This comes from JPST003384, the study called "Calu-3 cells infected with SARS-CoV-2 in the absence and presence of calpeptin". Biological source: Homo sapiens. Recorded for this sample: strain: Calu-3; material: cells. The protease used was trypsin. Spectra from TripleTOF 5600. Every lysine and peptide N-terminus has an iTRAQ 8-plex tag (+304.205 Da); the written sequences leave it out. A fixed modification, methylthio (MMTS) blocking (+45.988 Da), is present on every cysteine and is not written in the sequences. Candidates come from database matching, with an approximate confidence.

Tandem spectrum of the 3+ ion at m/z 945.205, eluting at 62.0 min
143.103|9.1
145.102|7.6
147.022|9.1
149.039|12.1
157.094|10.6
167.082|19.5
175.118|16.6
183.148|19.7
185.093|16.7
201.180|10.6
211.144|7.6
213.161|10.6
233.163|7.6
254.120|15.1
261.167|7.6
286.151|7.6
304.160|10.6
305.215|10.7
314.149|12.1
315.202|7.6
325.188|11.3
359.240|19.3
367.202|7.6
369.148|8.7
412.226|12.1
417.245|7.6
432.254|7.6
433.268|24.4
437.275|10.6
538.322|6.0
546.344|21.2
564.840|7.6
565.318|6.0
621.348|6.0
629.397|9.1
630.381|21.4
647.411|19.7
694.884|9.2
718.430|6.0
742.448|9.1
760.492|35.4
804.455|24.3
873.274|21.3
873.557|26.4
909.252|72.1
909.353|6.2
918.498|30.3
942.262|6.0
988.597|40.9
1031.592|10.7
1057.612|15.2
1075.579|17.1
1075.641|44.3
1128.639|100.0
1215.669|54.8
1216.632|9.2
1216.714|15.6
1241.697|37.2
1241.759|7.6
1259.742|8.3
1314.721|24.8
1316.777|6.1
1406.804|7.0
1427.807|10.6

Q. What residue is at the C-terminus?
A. Arginine, R.

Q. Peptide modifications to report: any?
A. Modifications to report: none.

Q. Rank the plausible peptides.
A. QITIIDSPSFIVSPLNSSSALALR
Chance of being right: 0.99

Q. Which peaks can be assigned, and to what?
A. 167.082 int(SP-18), 175.118 y1, 183.148 int(PL-28), 185.093 int(SP), 211.144 int(PL), 213.161 int(IV), 305.215 intact tag, 325.188 int(PLN), 359.240 y3, 433.268 b1, 629.397 b3-18, 630.381 y6, 647.411 b3, 760.492 b4, 804.455 y8, 873.557 b5, 918.498 y9, 988.597 b6, 1031.592 y10, 1057.612 b7-18, 1075.641 b7, 1128.639 y11, 1215.669 y12, 1241.697 b9-18, 1314.721 y13, 1406.804 b10, 1427.807 y14